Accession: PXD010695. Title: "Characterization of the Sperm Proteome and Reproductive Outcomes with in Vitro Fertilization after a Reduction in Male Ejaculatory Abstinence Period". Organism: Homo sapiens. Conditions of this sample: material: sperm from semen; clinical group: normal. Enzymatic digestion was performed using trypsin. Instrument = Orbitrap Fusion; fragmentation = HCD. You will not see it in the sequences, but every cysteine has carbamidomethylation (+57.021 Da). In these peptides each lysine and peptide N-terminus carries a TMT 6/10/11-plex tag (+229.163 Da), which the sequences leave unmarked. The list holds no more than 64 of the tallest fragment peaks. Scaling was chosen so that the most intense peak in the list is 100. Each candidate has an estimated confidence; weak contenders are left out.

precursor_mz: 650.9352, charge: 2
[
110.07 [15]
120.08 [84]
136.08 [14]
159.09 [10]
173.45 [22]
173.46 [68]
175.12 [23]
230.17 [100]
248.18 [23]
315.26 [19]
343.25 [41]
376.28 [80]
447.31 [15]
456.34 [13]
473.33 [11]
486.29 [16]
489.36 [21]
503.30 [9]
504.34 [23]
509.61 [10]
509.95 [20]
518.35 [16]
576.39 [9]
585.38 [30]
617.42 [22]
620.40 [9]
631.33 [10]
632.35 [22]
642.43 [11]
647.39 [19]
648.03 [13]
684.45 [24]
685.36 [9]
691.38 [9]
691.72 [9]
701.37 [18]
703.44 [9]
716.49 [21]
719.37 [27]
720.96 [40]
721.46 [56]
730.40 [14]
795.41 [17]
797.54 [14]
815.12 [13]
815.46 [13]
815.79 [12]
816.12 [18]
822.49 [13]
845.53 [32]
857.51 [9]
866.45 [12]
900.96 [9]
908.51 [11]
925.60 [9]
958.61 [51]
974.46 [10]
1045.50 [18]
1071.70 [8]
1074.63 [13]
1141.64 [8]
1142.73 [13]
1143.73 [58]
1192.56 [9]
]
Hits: {"ILEVLQK": "speculative, 35%", "IIEVLQK": "speculative, 30%", "ILEVIQK": "speculative, 30%"}
Leucine and isoleucine cannot be told apart here.
Peak identities, assuming the first: cleaved tag 230.17; a1 315.26; b1 343.25; y1 376.28; b2 456.34; y2 504.34; b3 585.38; y3 617.42; parent-NH3++ 642.43; b4 684.45; y4 716.49; b5 797.54; y5 845.53; b6 925.60; y6 958.61